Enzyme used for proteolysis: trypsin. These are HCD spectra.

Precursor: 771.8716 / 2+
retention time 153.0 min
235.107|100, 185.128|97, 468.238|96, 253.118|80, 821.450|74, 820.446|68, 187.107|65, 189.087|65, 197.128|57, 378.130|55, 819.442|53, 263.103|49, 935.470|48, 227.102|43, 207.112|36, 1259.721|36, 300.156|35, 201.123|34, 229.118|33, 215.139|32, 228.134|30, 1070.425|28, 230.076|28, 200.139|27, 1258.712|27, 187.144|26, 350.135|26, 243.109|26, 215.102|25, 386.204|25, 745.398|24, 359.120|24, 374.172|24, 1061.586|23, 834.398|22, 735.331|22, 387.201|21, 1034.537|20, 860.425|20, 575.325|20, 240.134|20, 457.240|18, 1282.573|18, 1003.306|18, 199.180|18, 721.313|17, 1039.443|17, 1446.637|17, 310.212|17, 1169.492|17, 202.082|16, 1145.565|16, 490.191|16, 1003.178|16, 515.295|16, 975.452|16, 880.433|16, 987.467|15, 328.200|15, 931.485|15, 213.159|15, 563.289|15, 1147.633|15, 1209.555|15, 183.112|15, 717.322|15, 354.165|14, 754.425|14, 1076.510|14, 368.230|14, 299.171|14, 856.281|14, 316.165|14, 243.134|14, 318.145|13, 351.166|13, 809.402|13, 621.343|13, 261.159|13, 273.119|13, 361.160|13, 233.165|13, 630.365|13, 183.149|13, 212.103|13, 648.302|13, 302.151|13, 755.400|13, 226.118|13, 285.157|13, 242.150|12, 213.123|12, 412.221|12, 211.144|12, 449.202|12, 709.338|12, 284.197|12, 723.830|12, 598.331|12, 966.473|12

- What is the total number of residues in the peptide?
  A total of 15 residues.

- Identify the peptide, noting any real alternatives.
  1. VSFDSANLAGNITSF, very strong

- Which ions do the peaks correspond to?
  235.107 y2-H2O, 253.118 y2, 187.107 b2, 834.398 b8, 721.313 b7, 354.165 y3, 316.165 b3-H2O, 449.202 b4